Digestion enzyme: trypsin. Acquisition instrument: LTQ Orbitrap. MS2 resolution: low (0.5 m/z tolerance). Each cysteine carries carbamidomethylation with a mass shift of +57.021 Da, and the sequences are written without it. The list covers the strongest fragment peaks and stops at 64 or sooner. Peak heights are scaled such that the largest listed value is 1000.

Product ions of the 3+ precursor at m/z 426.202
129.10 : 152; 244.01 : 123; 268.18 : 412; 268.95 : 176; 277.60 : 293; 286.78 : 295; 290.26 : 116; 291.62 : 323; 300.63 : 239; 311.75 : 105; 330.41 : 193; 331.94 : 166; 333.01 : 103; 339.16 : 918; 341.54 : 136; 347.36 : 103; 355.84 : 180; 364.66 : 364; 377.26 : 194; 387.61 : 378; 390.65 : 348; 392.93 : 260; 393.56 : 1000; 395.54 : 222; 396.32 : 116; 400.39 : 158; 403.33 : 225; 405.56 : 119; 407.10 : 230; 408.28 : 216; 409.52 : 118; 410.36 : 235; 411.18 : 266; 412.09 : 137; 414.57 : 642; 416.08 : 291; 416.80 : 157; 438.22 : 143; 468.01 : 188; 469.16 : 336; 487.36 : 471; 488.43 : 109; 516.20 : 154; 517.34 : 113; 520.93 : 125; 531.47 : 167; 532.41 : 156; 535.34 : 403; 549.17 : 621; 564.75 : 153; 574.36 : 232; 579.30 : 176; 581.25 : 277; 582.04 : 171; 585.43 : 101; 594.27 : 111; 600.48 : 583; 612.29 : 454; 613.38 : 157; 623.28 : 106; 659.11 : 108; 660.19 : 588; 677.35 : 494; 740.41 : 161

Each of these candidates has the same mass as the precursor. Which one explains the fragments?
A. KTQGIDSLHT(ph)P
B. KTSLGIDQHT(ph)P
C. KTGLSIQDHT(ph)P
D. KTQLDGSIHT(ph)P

(C)

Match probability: 99%
Fragment ions:
mz,ion
339.16,y5++
364.66,b7++
393.56,precursor-H3PO4+++
400.39,b4
487.36,b5
488.43,b5 13C
549.17,y4
581.25,b10++
600.48,b6
677.35,y5